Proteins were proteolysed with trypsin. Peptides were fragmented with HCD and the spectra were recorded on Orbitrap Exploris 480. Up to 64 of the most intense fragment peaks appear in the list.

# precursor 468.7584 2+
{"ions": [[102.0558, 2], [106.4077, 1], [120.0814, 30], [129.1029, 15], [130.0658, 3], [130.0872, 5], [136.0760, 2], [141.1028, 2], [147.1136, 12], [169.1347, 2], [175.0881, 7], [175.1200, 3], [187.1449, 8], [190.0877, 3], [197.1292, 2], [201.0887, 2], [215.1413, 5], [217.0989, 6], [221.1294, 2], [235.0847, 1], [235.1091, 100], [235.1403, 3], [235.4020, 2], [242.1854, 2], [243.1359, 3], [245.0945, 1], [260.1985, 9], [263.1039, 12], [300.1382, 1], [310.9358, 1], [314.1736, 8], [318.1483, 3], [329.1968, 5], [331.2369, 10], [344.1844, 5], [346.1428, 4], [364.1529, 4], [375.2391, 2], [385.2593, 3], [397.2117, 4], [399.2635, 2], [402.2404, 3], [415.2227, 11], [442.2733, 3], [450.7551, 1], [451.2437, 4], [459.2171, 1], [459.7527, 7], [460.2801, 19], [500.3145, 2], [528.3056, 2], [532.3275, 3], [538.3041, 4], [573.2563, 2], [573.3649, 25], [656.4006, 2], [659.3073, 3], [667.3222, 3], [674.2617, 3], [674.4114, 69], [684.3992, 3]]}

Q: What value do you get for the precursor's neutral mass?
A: Multiplying (m/z − 1.00728) by 2 gives a neutral mass of 935.502 Da.

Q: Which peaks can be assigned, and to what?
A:
mz,ion
147.1136,y1 +K
260.1985,y2 +L
331.2369,y3 +A
460.2801,y4 +E
573.3649,y5 +L
674.4114,y6 +T
263.1039,b2 +DF
364.1529,b3 +T
129.1029,y1-H2O
130.0872,y1-NH3
442.2733,y4-H2O
656.4006,y6-H2O
329.1968,y6-NH3++
402.2404,y7-H2O++
245.0945,b2-H2O
346.1428,b3-H2O
659.3073,b6-H2O
235.1091,a2
459.7527,p-H2O++
187.1449,internal TL-CO
197.1292,internal TL-H2O
201.0887,internal EA
215.1413,internal TL
243.1359,internal LE
314.1736,internal LEA
344.1844,internal TLE
415.2227,internal TLEA
102.0558,Imm-E
120.0814,Imm-F

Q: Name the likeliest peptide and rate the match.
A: DFTLEALK
Certainty: 0.99

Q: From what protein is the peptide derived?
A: Molybdopterin molybdenumtransferase (C3Y92_15510, A0A4P6HT03, Solidesulfovibrio carbinolicus), residues 264 to 271.

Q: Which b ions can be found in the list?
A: b2 and b3.